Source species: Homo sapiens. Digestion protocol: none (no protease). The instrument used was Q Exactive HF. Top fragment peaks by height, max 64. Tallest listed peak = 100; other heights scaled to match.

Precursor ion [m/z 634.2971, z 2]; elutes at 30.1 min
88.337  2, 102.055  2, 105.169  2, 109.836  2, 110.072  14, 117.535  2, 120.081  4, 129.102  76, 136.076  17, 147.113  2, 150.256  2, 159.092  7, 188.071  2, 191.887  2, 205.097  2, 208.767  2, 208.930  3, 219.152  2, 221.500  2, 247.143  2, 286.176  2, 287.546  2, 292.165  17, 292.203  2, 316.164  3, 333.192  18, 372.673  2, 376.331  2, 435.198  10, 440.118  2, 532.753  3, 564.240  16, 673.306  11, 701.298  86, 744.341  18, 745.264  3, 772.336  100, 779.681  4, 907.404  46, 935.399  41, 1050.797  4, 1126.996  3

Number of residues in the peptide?
The peptide is 9 residues long.

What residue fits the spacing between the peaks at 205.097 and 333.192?
Measured gap 128.095 versus residue mass 128.095: a match to lysine (K).

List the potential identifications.
RYDEHAYKW - 99%

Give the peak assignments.
205.097,y1
333.192,y2
435.198,b3
564.240,b4
701.298,b5
772.336,b6
935.399,b7
316.164,y2-NH3
673.306,a5
744.341,a6
907.404,a7
292.165,internal YK
102.055,immonium E
110.072,immonium H
136.076,immonium Y
159.092,immonium W